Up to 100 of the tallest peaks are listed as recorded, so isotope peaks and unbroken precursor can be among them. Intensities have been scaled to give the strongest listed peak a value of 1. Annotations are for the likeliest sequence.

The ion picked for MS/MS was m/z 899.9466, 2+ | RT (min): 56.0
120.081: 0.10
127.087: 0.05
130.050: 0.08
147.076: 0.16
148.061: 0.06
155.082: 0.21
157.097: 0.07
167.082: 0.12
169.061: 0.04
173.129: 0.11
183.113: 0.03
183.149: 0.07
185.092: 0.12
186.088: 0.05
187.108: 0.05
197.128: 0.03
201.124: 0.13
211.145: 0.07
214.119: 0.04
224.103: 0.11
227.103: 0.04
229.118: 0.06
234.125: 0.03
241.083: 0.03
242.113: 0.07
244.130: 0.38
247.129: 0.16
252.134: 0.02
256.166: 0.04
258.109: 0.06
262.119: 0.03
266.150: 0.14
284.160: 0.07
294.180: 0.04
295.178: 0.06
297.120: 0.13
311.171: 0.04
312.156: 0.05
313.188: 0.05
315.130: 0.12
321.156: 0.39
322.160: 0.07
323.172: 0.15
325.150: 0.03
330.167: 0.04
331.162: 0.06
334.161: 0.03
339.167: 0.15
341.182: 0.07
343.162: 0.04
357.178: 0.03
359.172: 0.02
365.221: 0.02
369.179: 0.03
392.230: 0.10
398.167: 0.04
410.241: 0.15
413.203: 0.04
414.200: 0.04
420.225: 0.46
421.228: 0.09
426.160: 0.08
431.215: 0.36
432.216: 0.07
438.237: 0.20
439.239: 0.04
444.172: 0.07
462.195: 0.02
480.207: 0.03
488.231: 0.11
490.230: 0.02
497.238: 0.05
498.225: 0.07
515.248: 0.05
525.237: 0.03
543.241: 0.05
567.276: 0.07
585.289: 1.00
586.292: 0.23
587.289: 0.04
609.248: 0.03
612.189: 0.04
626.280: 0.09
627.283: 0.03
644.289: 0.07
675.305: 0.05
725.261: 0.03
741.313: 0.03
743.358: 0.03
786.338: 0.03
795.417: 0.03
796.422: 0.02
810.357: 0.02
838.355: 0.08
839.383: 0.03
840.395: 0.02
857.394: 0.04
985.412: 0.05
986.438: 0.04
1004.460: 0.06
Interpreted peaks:
148.061 y1
247.129 y2
334.161 y3
431.215 y4
488.231 y5
585.289 y6
795.417 y8
201.124 b2
330.167 b3
515.248 b5
644.289 b6
743.358 b7
857.394 b8
1004.460 b9
130.050 y1-18
229.118 y2-18
413.203 y4-18
567.276 y6-18
183.113 b2-18
312.156 b3-18
369.179 b4-18
497.238 b5-18
498.225 b5-17
626.280 b6-18
839.383 b8-18
173.129 a2
224.103 int(GPS-18)
242.113 int(GPS)
252.134 int(PGP)
266.150 int(PSV-18)
284.160 int(PSV)
297.120 int(EGQ-18)
315.130 int(EGQ)
325.150 int(EVN-18)
339.167 int(PGPS)
341.182 int(GPSV)
343.162 int(EVN)
357.178 int(QEV)
359.172 int(NFP)
365.221 int(PLPG)
414.200 int(VEGQ)
438.237 int(PGPSV)
444.172 int(EGQE)
490.230 int(EVNF)
120.081 imm F
432.216 y4+i
439.239 int(PGPSV)+i
586.292 y6+i
627.283 b6-18+i
796.422 y8+i
Candidate peptides:
  TVEGQEVNFPLPGPSVE (99%)
Elemental formula: C80H123N19O28; Error: +0.1 ppm; Intensity explained: 54%; Cleavages seen: 13 of 16; Neutral mass: 1797.879 Da

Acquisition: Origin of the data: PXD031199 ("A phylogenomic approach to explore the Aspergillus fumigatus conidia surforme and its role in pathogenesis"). Experimental condition: material: conidial surface peptides (trypsin shaving); medium: potato dextrose agar. Enzyme used for proteolysis: trypsin. The spectra were recorded on Q Exactive HF.